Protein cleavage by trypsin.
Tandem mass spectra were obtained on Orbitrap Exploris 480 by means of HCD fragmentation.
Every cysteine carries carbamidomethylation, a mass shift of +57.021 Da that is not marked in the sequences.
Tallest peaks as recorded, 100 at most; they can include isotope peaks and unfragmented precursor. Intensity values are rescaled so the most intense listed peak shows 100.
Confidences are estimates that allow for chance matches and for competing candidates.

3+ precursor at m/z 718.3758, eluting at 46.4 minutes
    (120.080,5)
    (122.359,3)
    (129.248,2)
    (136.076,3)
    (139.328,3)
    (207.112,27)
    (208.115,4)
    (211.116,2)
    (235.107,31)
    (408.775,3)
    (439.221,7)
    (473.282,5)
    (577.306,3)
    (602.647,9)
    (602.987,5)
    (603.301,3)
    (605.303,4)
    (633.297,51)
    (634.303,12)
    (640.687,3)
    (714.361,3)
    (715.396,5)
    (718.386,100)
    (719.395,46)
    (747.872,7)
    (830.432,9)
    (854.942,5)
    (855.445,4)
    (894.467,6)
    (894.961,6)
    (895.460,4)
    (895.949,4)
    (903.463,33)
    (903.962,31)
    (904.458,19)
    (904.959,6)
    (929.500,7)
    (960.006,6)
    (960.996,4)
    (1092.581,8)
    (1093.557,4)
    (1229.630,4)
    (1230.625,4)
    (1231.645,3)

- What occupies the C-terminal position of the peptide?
  R = arginine.

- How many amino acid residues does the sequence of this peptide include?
  Number of residues: 18.

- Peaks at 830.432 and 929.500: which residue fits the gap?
  The spacing of 99.068 matches valine (V), whose residue mass is 99.068.

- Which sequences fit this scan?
  SFLPTLHQHYVDEIIANR
Estimated probability: 99%

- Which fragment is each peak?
    473.282 y4
  830.432 y7
  929.500 y8
  1229.630 y10
  747.872 y12^2
  854.942 y14^2
  903.463 y15^2
  602.647 y15^3
  960.006 y16^2
  235.107 b2
  207.112 a2
  577.306 int PTLHQ
  714.361 int PTLHQH
  120.080 Imm-F
  136.076 Imm-Y
  208.115 a2 M+1
  602.987 y15^3 M+1
  855.445 y14^2 M+1
  903.962 y15^2 M+1
  904.458 y15^2 M+2
  904.959 y15^2 M+3
  1230.625 y10 M+1